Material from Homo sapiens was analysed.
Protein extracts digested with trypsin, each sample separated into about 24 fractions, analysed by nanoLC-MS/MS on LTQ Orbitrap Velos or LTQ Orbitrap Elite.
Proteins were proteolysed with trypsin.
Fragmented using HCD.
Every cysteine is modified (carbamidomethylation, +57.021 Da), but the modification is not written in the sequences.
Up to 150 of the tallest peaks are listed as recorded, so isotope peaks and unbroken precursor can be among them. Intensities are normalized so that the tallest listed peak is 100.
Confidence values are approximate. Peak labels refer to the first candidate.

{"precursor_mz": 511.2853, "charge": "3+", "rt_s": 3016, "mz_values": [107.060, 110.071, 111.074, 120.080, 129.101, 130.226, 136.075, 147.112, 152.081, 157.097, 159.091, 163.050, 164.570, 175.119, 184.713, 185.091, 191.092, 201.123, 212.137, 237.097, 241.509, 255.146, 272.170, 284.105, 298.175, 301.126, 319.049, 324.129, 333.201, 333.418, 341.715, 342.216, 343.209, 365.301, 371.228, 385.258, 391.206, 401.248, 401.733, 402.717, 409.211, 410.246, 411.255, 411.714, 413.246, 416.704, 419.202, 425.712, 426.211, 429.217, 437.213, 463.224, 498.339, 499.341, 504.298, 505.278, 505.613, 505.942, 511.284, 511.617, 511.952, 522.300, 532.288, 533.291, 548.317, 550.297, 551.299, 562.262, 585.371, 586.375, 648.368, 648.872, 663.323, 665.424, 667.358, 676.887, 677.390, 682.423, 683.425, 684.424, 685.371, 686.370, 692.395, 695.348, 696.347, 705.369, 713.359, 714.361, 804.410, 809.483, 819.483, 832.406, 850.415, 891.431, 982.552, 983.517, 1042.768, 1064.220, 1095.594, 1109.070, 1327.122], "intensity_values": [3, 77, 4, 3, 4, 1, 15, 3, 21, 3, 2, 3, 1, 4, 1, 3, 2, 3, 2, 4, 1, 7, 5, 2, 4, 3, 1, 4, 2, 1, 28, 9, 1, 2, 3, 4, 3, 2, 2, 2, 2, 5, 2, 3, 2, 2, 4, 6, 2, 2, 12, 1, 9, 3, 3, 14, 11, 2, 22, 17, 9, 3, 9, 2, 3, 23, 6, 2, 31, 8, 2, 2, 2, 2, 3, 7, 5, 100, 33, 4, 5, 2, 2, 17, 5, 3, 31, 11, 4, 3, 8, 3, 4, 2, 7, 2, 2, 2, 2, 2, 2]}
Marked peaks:
175.12  y1 +R
272.17  y2 +P
385.26  y3 +L
498.34  y4 +L
585.37  y5 +S
682.42  y6 +P
341.72  y6²⁺
819.48  y7 +H
410.25  y7²⁺
982.55  y8 +Y
548.32  y9²⁺ +I
648.37  y11²⁺ +SI
676.89  y12²⁺ +G
237.10  b2 +(ac)-HG
324.13  b3 +S
437.21  b4 +I
550.30  b5 +I
713.36  b6 +Y
850.42  b7 +H
425.71  b7²⁺
255.15  y2-NH3
333.20  y6-NH3²⁺
401.73  y7-NH3²⁺
419.20  b4-H2O
532.29  b5-H2O
695.35  b6-H2O
832.41  b7-H2O
416.70  b7-H2O²⁺
152.08  a1
522.30  a5
505.28  precursor-H2O³⁺
511.28  precursor³⁺
157.10  int(PS-CO)
185.09  int(PS)
201.12  int(SI)
298.18  int(PSL)
371.23  int(GSII)
110.07  Imm-H
136.08  Imm-Y
111.07  Imm-H+i
342.22  y6²⁺+i
426.21  b7²⁺+i
499.34  y4+i
505.61  precursor-H2O³⁺+i
511.62  precursor³⁺+i
511.95  precursor³⁺+2i
533.29  b5-H2O+i
551.30  b5+i
586.38  y5+i
648.87  y11²⁺+i
677.39  y12²⁺+i
683.43  y6+i
684.42  y6+2i
696.35  b6-H2O+i
714.36  b6+i
Call: (ac)-HGSIIYHPSLLPR
Confidence in the match: tentative, 50%
Next best: (ac)-HGSIIYHPSILPR (tentative, 50%)
Leucine and isoleucine cannot be told apart here.
Observed mass: 1530.834 Da